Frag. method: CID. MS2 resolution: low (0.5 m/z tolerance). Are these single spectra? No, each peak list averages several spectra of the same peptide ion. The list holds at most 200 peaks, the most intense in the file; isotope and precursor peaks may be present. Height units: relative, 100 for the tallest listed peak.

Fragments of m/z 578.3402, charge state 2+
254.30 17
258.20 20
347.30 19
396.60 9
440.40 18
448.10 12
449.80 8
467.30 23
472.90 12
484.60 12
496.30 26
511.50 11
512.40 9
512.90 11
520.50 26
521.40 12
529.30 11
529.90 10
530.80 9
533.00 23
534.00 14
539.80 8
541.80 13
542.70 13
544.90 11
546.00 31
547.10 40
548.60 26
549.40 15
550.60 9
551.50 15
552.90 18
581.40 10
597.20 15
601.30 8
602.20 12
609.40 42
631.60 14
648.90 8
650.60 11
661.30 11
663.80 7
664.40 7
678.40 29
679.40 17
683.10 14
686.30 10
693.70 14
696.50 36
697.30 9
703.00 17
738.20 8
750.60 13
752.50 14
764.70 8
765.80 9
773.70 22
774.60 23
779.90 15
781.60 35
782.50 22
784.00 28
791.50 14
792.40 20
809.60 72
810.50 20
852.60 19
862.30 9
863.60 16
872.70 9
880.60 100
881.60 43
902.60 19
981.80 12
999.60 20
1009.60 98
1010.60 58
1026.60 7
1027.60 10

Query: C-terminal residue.
The residue is lysine (K).

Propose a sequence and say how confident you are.
  RPELISIAEK | almost certain, 99%

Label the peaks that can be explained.
880.60  b8
1009.60  b9
809.60  b7
1010.60  b9 iso1
881.60  b8 iso1
609.40  b5
696.50  b6
678.40  b6-H2O
496.30  b4
999.60  y9
810.50  b7 iso1
258.20  y2-H2O
902.60  y8
347.30  y3
254.30  b2
791.50  b7-H2O
529.30  y5-H2O

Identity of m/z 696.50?
That peak, m/z 696.50, is b6: the first 6 residues (RPELIS), charge 1+.

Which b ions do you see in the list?
b2, b4, b5, b6, b7, b8 and b9.

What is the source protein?
Structural maintenance of chromosomes protein 1 (psm1, O94383), residues 305 to 314.

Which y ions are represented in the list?
y3, y8 and y9.